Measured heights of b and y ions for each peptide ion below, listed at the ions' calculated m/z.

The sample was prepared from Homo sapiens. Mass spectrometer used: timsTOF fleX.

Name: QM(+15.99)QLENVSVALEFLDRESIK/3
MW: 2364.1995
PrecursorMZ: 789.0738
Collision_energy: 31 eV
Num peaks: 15
316.690 90 y5++
404.160 85 b3
632.373 39 y5
710.396 36 y12++
747.400 26 y6
753.912 82 y13++
803.446 100 y14++
860.467 71 y15++
860.484 79 y7
924.989 68 y16++
981.531 53 y17++
1007.552 77 y8
1045.560 75 y18++
1110.054 10 b19++
1320.716 37 y11

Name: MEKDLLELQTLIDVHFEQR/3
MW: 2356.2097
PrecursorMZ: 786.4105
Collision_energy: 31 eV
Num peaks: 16
389.185 74 b3
408.212 25 y6++
579.289 48 y4
601.310 100 b10++
629.333 64 y10++
730.380 9 b6
771.908 48 b13++
815.416 90 y6
859.423 48 b7
870.968 93 y14++
889.971 69 b15++
930.443 70 y7
963.506 61 b16++
985.023 51 y16++
1113.592 54 y18++
1427.781 44 b12

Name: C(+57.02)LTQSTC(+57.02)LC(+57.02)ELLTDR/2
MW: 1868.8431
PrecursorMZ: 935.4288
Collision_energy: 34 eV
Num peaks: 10
391.194 100 y3
503.228 95 b4
504.278 77 y4
590.260 60 b5
691.308 40 b6
906.435 72 y7
1019.519 14 y8
1179.550 67 y9
1367.629 40 y11
1596.736 55 y13

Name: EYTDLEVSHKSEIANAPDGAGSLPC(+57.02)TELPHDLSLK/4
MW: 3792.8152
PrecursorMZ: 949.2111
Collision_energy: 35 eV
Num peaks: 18
347.229 52 y3
394.161 76 b3
460.313 58 y4
622.272 45 b5
705.358 76 y12++
709.825 75 b12++
801.886 86 b14++
809.452 12 y7
858.907 49 b15++
894.426 69 b16++
922.536 68 y8
1003.996 100 y19++
1028.977 98 b19++
1039.515 29 y20++
1093.006 51 b21++
1152.626 51 y10
1193.064 64 b23++
1409.709 69 y12

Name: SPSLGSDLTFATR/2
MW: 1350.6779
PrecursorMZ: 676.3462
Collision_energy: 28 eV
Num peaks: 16
272.124 8 b3
276.167 86 y2
347.204 100 y3
442.230 38 b5
494.272 60 y4
529.262 83 b6
595.320 50 y5
644.289 65 b7
708.404 40 y6
757.373 70 b8
823.431 58 y7
910.463 57 y8
967.484 77 y9
1076.526 41 b11
1080.568 37 y10
1167.600 39 y11

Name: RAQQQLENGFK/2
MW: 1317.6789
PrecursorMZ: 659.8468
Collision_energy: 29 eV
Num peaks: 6
356.204 100 b3
465.246 56 y4
725.405 68 b6
854.448 72 b7
968.491 46 b8
1172.581 16 b10

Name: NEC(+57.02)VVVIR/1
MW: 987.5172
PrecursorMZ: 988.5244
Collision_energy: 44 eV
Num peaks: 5
404.123 68 b3
503.192 100 b4
602.260 50 b5
701.329 40 b6
745.439 9 y6

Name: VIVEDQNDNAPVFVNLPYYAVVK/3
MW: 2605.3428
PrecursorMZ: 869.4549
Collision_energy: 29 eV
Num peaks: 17
213.160 91 b2
416.287 55 y4
441.271 58 b4
579.350 18 y5
656.869 100 y11++
742.413 6 y6
754.929 67 y13++
790.448 56 y14++
798.399 43 b7
839.466 34 y7
952.550 45 y8
1027.469 38 b9
1066.593 55 y9
1098.506 38 b10
1165.662 22 y10
1294.627 17 b12
1312.730 17 y11

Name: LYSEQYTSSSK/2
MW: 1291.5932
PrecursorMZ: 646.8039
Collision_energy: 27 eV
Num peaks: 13
277.155 40 b2
408.209 71 y4
493.229 45 b4
509.257 41 y5
621.288 58 b5
672.320 71 y6
784.351 38 b6
800.378 100 y7
885.399 8 b7
929.421 55 y8
1016.453 72 y9
1059.463 34 b9
1179.516 46 y10

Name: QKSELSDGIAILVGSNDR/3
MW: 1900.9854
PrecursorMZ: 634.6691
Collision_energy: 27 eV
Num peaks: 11
491.221 94 y4
515.264 97 b10++
548.242 62 y5
571.806 66 b11++
647.311 61 y6
760.395 82 y7
845.400 82 b8
873.479 100 y8
958.484 49 b9
1029.521 70 b10
1142.605 49 b11

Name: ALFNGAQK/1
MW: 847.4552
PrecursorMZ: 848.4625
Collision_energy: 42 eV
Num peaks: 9
275.171 88 y2
346.208 30 y3
403.230 70 y4
503.261 52 b5
517.273 100 y5
574.298 47 b6
664.341 67 y6
702.357 48 b7
777.425 38 y7

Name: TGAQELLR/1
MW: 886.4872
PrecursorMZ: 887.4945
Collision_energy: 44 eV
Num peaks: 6
288.203 100 y2
358.172 81 b4
487.215 84 b5
658.388 31 y5
713.383 56 b7
729.425 84 y6

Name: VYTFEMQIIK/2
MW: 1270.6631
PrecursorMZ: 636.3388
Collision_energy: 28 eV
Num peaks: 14
260.197 21 y2
263.139 43 b2
364.187 30 b3
373.281 22 y3
632.380 48 y5
640.298 34 b5
761.423 44 y6
771.338 22 b6
899.397 18 b7
908.491 100 y7
1009.539 63 y8
1012.481 26 b8
1125.565 5 b9
1172.602 10 y9